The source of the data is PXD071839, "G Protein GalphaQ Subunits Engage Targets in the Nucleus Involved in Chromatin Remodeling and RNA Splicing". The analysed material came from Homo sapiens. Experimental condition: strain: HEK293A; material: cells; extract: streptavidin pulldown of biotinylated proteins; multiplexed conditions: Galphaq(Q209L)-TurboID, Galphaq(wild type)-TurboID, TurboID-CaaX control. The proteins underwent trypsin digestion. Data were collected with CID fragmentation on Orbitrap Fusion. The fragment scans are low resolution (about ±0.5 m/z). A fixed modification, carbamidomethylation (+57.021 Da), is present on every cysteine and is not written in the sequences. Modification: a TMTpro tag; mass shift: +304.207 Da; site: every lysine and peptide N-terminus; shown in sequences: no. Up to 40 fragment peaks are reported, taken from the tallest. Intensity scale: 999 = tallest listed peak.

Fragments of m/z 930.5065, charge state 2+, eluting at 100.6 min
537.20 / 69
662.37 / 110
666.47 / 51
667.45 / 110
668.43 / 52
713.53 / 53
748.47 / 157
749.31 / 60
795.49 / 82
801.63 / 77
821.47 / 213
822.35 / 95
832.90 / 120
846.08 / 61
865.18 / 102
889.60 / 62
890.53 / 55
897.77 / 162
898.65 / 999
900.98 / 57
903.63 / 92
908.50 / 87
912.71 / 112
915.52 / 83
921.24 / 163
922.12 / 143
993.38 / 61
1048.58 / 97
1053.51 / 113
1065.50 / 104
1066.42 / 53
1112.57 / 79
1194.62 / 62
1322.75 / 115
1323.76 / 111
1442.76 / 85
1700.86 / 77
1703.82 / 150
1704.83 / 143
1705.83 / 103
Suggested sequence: LQEQFDEQSK
Probability correct: 0.90
Elemental formula: C69[13C]14H132N16[15N]4O27
Monoisotopic mass: 1858.9922 Da
Precursor error: +3.4 ppm
Share of listed intensity explained: 16%
Bond coverage: 4 of 9
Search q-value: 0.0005
Protein: Golgin subfamily B member 1 (GOLGB1, Q14789)
Protein positions: 1215-1224
Taxon: Homo sapiens
Observed mass: 1858.998 Da
Fragment assignments: 1322.75 = b8; 1323.76 = b8 isotope; 1065.50 = b6; 1048.58 = b6-NH3; 1442.76 = y9; 795.49 = y4; 1194.62 = b7; 1066.42 = b6 isotope; 666.47 = y3